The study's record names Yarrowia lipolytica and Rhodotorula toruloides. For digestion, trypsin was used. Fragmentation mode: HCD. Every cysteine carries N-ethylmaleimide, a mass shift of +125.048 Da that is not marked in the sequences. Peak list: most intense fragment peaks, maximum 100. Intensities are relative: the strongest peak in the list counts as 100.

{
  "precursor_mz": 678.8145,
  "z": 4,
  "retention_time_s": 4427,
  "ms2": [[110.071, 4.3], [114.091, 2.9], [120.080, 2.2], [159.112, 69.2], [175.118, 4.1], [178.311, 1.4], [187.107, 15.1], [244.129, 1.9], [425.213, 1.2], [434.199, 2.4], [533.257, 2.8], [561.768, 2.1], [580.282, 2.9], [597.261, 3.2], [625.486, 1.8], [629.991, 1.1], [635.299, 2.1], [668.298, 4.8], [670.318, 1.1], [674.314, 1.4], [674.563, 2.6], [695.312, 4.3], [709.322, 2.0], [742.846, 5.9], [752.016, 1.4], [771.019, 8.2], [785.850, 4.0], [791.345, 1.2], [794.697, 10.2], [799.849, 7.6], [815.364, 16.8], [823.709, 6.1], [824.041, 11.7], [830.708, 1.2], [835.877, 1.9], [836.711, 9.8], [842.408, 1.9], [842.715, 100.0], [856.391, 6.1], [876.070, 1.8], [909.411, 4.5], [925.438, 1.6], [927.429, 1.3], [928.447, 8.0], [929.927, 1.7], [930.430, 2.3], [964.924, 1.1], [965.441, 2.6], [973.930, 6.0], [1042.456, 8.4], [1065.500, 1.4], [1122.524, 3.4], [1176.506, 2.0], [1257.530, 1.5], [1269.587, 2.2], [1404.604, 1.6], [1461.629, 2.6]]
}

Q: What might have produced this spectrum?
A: SVGSAGGLHEFADSQFGHIFAYGSDR (99%)

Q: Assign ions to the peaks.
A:
ion	m/z
H immonium	110.071
F immonium	120.080
a2	159.112
y1	175.118
b2	187.107
b3	244.129
y4	434.199
y9 2+	533.257
y10 2+	561.768
y5	597.261
y11 2+	635.299
y6	668.298
precursor-H2O 4+	674.314
precursor-NH3 4+	674.563
y18 3+	695.312
y13 2+	742.846
y20 3+	752.016
y21 3+	771.019
y14-H2O 2+	791.345
y22 3+	794.697
y7	815.364
y23 3+	823.709
y23 3+ isotope	824.041
y15 2+	835.877
y24 3+	842.715
y16 2+	909.411
y8	928.447
y17-H2O 2+	964.924
y17 2+	973.930
y18 2+	1042.456
y9	1065.500
y10	1122.524
y11	1269.587